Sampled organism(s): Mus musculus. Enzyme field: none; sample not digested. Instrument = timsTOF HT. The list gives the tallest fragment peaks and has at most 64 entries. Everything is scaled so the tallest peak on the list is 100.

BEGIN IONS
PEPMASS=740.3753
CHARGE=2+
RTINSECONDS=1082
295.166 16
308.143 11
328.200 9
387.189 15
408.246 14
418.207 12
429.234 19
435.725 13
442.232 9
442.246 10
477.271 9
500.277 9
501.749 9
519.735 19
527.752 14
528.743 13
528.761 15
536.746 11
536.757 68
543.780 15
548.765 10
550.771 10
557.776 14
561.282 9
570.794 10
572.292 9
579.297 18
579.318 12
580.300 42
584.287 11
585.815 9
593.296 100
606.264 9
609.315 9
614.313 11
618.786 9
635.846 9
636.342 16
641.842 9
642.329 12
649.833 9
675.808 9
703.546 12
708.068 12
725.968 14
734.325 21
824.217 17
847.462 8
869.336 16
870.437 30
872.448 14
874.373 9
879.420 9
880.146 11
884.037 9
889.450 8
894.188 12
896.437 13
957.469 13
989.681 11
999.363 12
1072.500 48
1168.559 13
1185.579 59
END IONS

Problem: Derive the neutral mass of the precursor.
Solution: 1478.736 Da, which is the difference m/z − 1.00728 multiplied by 2.

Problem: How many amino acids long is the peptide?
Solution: 13 residues in total.

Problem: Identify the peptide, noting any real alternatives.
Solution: AKQNTQQASDILY (high)

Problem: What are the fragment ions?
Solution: y2 295.166 | y3 408.246 | b3 328.200 | b4 442.246 | b8 870.437 | b8^2 435.725 | b9 957.469 | b10 1072.500 | b10^2 536.757 | b11 1185.579 | b11^2 593.296 | b12^2 649.833 | b10-H2O^2 527.752 | b11-NH3 1168.559 | b11-H2O^2 584.287 | int. ASDI 387.189 | int. SDIL 429.234